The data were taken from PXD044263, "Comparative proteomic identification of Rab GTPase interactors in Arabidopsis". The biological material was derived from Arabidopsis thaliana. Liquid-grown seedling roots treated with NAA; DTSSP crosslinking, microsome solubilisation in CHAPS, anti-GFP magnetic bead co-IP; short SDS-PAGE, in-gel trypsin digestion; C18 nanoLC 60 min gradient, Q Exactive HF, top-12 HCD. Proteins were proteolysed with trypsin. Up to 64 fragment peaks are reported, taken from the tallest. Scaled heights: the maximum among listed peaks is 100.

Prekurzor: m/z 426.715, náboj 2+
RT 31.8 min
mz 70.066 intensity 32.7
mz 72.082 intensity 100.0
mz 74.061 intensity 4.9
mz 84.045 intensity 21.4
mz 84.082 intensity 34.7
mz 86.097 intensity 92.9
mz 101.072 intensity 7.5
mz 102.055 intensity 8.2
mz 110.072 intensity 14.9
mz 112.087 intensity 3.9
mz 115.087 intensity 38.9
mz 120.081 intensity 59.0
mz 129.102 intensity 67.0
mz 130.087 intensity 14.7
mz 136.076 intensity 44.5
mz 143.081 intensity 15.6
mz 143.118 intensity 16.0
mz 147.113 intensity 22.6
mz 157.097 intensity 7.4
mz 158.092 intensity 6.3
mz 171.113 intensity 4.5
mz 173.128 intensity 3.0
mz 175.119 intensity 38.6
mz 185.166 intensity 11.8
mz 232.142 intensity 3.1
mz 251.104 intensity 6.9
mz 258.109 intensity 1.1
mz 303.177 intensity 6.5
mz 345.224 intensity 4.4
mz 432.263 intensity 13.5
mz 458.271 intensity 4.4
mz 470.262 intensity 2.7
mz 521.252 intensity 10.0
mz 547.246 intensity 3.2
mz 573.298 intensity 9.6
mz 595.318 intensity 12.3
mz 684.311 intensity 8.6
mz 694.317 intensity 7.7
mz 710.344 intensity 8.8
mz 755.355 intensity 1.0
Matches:
  AADYSIGR, probability 99%
PTMs: none; Elemental formula: C36H57N11O13; Calculated monoisotopic mass: 851.4137 Da; Matched intensity: 35%; Backbone bonds with an ion: 5 of 7; Precursor neutral mass: 851.415 Da
Peak annotations: 86.097 (Imm-L/I); 112.087 (Imm-R-NH3); 115.087 (a_2); 136.076 (Imm-Y); 143.081 (b_2); 158.092 (y_1-NH3); 175.119 (y_1); 232.142 (y_2); 258.109 (b_3); 345.224 (y_3); 595.318 (y_5); 710.344 (y_6)